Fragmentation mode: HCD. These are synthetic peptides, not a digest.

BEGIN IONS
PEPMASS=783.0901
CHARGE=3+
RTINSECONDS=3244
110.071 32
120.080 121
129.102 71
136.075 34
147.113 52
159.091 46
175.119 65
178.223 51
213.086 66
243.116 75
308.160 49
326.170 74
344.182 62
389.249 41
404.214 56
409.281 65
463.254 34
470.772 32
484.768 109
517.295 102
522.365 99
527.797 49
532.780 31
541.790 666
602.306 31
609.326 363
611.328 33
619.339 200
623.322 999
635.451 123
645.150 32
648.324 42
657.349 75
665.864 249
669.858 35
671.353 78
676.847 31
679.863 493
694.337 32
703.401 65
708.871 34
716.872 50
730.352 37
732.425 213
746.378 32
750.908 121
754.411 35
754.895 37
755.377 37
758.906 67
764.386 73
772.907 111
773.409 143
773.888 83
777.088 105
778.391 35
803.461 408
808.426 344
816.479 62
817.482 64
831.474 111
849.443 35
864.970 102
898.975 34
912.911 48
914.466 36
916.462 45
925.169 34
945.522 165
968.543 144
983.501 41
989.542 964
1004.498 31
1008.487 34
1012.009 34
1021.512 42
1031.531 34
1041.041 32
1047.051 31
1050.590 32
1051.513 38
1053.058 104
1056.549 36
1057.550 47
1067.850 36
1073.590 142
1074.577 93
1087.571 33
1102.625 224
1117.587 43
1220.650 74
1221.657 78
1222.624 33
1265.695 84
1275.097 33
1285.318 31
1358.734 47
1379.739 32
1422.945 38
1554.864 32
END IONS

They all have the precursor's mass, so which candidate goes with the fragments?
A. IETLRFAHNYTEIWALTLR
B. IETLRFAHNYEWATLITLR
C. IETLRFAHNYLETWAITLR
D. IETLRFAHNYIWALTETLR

The answer is D.

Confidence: 0.99
What each peak is: b10^2+ at 623.32; y8 at 989.54; b9^2+ at 541.79; b11^2+ at 679.86; y7 at 803.46; b13^2+ at 808.43; y9 at 1102.63; y6 at 732.43; y5 at 619.34; b8 at 968.54; b12^2+ isotope at 773.41; imm. F at 120.08; b12^2+ at 772.91; b7 at 831.47; b8^2+ at 484.77; precursor-H2O^3+ at 777.09; y17^2+ at 1053.06; b14^2+ at 864.97; y10 at 1265.70; b11-NH3^2+ at 671.35; b3-H2O at 326.17; b12-NH3^2+ at 764.39; y12^2+ at 758.91; y1 at 175.12; b3 at 344.18; b11 at 1358.73; imm. W at 159.09; y18^2+ at 1117.59; y3 at 389.25; imm. Y at 136.08; y11 at 1379.74; imm. H at 110.07; b9-H2O^2+ at 532.78; y5-NH3 at 602.31